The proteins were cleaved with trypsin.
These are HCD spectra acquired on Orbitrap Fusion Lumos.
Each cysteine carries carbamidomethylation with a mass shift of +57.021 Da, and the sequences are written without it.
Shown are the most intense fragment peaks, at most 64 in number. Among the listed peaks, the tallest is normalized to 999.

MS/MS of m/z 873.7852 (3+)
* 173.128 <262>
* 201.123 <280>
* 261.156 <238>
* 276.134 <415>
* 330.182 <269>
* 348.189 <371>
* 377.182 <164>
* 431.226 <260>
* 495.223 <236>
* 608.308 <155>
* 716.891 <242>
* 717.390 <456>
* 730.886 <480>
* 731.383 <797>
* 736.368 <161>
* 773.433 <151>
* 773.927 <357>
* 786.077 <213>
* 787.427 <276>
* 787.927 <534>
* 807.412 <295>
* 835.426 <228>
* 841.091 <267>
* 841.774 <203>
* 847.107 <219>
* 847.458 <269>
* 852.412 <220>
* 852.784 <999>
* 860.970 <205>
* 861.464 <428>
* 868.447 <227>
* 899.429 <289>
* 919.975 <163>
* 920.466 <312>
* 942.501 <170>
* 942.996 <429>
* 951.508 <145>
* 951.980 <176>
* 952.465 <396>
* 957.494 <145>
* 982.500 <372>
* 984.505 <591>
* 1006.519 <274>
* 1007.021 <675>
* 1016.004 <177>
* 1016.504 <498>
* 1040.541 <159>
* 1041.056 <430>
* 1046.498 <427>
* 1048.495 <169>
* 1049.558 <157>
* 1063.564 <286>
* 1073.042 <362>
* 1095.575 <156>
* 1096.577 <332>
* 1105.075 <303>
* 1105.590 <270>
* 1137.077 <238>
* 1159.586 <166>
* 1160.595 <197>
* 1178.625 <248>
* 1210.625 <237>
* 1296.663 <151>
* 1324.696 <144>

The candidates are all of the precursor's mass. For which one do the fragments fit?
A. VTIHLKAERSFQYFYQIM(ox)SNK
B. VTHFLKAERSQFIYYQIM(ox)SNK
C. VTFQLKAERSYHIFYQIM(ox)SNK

C

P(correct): 0.99
Explained peaks:
731.383 → b12(2+) isotope
1007.021 → y16-H2O(2+)
730.886 → b12(2+)
1046.498 → y8
982.500 → y8-CH4SO
348.189 → b3
899.429 → y7
1063.564 → y17-H2O(2+)
201.123 → b2
787.427 → b13(2+)
1006.519 → b16(2+)
330.182 → b3-H2O
173.128 → a2
431.226 → y4-CH4SO
261.156 → y2
495.223 → y4
835.426 → y7-CH4SO
860.970 → b14(2+)
1160.595 → y9 isotope
1016.004 → y16(2+)
942.501 → b15(2+)
1159.586 → y9
377.182 → internal TFQ
736.368 → y6
608.308 → y5
1296.663 → y10